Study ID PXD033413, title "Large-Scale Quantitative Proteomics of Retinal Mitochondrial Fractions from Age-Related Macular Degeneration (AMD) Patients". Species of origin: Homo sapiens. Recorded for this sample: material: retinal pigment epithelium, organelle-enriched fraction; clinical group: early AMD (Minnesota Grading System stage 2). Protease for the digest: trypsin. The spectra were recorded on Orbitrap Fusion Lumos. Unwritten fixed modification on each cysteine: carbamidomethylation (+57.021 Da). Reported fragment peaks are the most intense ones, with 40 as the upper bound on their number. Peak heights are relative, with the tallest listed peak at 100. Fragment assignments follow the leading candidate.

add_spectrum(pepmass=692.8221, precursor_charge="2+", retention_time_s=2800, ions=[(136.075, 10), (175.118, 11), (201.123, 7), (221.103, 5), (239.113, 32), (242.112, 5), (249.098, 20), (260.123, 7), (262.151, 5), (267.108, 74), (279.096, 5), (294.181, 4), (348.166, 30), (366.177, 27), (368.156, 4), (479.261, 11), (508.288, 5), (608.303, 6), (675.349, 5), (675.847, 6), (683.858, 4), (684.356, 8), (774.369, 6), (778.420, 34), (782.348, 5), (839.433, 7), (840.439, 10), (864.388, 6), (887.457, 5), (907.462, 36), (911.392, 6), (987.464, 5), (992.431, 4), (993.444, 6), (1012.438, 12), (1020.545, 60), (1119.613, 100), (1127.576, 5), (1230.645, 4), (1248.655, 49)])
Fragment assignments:
242.112  b3-H2O
260.123  b3
294.181  y2
782.348  y6
911.392  y7
1012.438  y8
Peptide matches:
1. TGTLTENNMEFK (prob. 0.90)
Modified residues: none
Calculated monoisotopic mass: 1383.6340 Da
Matched intensity: 6%
Bonds covered: 5 of 11
Species: Homo sapiens
Precursor neutral mass: 1383.630 Da
Looks chimeric with: HEVLEGNVGYLR (2+), giving y1 175.118, b2 267.108, b3 366.177, b4 479.261, y4 508.288, b5 608.303, y7 778.420, y8 907.462, y9 1020.545, y10 1119.613, y11 1248.655